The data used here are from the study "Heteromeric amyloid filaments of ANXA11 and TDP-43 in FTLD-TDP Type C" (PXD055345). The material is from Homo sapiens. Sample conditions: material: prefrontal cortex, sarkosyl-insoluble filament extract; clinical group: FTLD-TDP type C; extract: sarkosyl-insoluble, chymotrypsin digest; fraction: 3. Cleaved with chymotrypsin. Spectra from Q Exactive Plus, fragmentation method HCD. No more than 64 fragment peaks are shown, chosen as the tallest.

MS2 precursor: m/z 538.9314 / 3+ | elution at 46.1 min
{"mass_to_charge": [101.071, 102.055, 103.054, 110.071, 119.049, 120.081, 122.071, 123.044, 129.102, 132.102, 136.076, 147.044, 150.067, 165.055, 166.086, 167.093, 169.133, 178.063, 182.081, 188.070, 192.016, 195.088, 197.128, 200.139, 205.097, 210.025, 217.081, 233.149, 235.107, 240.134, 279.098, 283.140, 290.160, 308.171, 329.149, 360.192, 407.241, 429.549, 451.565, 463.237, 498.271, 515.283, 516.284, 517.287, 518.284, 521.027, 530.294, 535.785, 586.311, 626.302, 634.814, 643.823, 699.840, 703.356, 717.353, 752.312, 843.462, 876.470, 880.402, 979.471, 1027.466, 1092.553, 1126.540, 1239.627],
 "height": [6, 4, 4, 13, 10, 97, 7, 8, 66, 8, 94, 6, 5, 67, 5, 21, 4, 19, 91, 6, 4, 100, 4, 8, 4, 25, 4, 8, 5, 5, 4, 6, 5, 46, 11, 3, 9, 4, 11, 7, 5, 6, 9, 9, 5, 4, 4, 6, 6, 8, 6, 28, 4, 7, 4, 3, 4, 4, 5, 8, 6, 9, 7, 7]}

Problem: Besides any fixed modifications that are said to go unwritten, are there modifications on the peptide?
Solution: No reportable modification.

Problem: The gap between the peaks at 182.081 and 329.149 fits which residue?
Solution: Measured gap 147.068 versus residue mass 147.068: a match to phenylalanine (F).

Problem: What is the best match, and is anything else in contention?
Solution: GHLVKEKYDTDFY - 0.99

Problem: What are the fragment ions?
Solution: Imm-E (102.055) | Imm-H (110.071) | Imm-F (120.081) | Imm-Y (136.076) | a2 (167.093) | y1 (182.081) | b2 (195.088) | internal DT (217.081) | internal YD (279.098) | b3-18 (290.160) | b3 (308.171) | y2 (329.149) | b4 (407.241) | b9^2+ (535.785) | b10^2+ (586.311) | b11-18^2+ (634.814) | b11^2+ (643.823) | b12^2+ (717.353)